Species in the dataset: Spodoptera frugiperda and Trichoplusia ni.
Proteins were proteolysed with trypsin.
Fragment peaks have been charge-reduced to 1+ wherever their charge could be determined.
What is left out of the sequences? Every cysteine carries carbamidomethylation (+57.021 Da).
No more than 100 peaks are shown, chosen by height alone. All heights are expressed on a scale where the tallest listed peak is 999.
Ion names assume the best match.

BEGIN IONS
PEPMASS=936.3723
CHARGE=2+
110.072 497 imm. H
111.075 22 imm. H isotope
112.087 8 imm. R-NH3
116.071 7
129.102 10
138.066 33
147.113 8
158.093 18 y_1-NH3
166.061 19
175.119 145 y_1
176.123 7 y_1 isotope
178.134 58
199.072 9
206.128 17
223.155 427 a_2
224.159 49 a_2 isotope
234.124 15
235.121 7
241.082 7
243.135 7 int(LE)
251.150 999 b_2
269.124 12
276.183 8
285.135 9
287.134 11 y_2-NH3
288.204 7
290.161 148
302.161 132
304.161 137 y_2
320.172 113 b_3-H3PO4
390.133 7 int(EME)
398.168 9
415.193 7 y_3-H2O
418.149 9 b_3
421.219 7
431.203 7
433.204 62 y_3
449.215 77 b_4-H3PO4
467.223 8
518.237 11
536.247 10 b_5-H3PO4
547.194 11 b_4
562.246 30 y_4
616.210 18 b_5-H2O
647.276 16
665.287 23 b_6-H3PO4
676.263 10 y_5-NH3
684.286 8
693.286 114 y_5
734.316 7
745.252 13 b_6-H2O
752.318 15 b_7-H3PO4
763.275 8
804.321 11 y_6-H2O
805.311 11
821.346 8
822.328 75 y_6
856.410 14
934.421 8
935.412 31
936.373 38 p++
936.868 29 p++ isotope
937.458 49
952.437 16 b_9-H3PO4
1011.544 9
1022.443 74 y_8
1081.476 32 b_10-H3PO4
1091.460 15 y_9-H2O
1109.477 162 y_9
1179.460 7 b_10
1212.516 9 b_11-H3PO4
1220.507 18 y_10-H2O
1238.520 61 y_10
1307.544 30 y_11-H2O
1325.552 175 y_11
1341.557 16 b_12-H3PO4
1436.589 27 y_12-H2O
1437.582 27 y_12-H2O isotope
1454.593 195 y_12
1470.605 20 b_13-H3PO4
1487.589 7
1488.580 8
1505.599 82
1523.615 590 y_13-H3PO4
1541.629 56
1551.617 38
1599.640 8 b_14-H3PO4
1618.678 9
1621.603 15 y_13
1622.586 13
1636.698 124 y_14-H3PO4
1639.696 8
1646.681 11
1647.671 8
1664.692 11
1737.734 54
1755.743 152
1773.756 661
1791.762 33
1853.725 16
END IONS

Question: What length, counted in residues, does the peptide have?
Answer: A total of 15 residues.

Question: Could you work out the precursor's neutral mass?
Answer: 1870.730 Da, where the mass equals 2 times (m/z − 1.00728).

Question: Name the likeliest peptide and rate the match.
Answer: HLS[Phospho]ESESSLEMEEER
P(correct): 99%

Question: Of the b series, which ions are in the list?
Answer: b2, b3, b4 and b10.

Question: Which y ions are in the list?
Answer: y1, y2, y3, y4, y5, y6, y8, y9, y10, y11, y12 and y13.

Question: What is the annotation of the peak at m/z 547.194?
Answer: The ion b_4 gives the peak at m/z 547.194; it corresponds to the first 4 residues (HLSE), charge 1+.

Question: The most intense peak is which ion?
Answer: m/z 251.150 is identified as b_2, representing the first 2 residues (HL), charge 1+.